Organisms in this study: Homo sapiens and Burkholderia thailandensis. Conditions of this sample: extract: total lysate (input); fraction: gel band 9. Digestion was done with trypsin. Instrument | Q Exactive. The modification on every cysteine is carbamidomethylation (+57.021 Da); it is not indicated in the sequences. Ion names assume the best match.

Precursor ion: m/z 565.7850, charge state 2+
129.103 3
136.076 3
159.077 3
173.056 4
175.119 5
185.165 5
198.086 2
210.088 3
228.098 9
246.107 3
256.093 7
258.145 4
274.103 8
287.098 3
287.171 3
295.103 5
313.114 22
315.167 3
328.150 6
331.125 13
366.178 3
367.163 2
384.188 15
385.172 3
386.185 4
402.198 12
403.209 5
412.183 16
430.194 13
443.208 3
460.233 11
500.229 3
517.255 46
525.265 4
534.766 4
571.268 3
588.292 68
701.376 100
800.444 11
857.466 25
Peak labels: 175.119 = y(1); 403.209 = y(3); 460.233 = y(4); 517.255 = y(5); 588.292 = y(6); 701.376 = y(7); 800.444 = y(8); 857.466 = y(9); 173.056 = b(2); 274.103 = b(3); 331.125 = b(4); 430.194 = b(5); 386.185 = y(3)-NH3; 443.208 = y(4)-NH3; 500.229 = y(5)-NH3; 571.268 = y(6)-NH3; 256.093 = b(3)-H2O; 313.114 = b(4)-H2O; 412.183 = b(5)-H2O; 525.265 = b(6)-H2O; 246.107 = a(3); 402.198 = a(5); 159.077 = int. GT; 258.145 = int. TGV; 315.167 = int. GTGV
Matches: {"DGTGVIAGGPMR": "99%"}
PTMs: none
Elemental formula: C46H79N15O16S
Error: +0.4 ppm
Explained intensity: 85%
Cleavages seen: 9 of 11
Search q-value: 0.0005
Protein match: Small ribosomal subunit protein uS5 (rpsE, Q2SU44)
Protein's organism: Burkholderia thailandensis
Precursor neutral mass: 1129.555 Da
Order not fixed by the main ion series: D1-G2, P10-M11